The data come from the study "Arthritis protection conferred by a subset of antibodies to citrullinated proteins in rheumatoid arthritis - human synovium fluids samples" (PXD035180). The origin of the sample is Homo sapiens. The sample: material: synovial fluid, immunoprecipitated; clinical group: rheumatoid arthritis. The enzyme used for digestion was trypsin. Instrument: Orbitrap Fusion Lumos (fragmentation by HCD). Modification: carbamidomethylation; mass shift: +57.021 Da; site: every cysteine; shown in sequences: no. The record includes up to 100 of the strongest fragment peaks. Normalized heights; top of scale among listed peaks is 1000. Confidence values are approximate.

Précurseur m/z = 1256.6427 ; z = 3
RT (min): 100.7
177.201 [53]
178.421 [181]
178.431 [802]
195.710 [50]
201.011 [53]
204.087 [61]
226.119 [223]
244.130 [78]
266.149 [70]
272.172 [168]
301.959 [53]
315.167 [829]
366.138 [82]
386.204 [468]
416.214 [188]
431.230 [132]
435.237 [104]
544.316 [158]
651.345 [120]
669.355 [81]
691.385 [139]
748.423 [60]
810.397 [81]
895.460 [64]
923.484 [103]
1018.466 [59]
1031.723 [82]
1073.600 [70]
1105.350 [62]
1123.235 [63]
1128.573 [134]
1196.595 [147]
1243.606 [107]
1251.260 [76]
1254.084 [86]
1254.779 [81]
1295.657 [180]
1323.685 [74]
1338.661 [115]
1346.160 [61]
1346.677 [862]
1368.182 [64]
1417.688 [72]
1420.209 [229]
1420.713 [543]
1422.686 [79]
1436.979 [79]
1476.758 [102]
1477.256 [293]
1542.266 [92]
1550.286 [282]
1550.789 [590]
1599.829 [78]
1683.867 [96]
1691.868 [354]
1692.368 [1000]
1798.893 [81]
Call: [+43.0058]-TVAAPSVFIFPPSDEQLKSGTASVVCLLNNFYPR
Reliability: 40%
Alternative assignments: anything else [60%]
Annotated peaks: 272.172 [y2], 435.237 [y3], 810.397 [y6], 923.484 [y7], 1196.595 [y9], 1295.657 [y10], 1346.677 [y24++], 1420.209 [y25++], 1476.758 [y26++], 1550.286 [y27++], 1599.829 [y28++], 1691.868 [y30++], 244.130 [b2], 315.167 [b3], 386.204 [b4], 669.355 [b7], 226.119 [b2-H2O], 651.345 [b7-H2O], 431.230 [int(PSVF)], 544.316 [int(PSVFI)], 691.385 [int(PSVFIF)], 1420.713 [y25++ M+1], 1477.256 [y26++ M+1], 1550.789 [y27++ M+1], 1692.368 [y30++ M+1]